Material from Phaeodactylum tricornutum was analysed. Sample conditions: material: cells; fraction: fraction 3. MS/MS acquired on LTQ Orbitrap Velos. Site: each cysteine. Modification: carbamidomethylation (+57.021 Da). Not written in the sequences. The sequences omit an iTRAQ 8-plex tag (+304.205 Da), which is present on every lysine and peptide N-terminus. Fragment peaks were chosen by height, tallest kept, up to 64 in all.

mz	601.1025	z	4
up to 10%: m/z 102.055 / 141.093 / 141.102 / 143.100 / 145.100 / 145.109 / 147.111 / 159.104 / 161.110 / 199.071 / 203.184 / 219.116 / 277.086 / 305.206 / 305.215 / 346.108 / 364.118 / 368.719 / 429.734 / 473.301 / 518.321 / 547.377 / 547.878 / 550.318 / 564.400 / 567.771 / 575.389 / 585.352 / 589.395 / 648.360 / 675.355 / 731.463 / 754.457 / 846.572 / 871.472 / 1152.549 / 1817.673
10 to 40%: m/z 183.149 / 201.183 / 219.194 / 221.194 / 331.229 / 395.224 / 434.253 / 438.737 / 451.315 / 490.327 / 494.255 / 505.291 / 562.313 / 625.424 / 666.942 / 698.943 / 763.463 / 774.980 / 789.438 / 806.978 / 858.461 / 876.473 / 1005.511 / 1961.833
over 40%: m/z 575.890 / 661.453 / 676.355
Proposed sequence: EAGNLSEM(+15.99)VGKPIK
Probability: 0.99
Formula: C84[13C]21H181N26[15N]3O31S | Monoisotopic mass: 2400.3815 Da | Error: -0.2 ppm | Measured neutral mass: 2400.381 Da | Order not fixed by the main ion series: none
Peak assignments: 676.355: b4, 661.453: y3, 575.890: y5(2+), 451.315: y1, 789.438: b5, 434.253: b1, 698.943: y7(2+), 625.424: y6(2+), 806.978: y9(2+), 490.327: int. GK, 331.229: y3(2+), 1005.511: b7, 505.291: b2, 562.313: b3, 774.980: y9-64(2+), 858.461: b6-18, 666.942: y7-64(2+), 763.463: y8(2+), 876.473: b6, 589.395: int. VGK, 731.463: y8-64(2+), 305.215: cleaved tag, 1152.549: b8, 564.400: y2, 648.360: a4, 754.457: y8-18(2+), 102.055: E immonium, 364.118: int. SEM(+15.99), 277.086: int. EM(+15.99), 346.108: int. SEM(+15.99)-18, 547.878: y4(2+)+i, 547.377: y4(2+)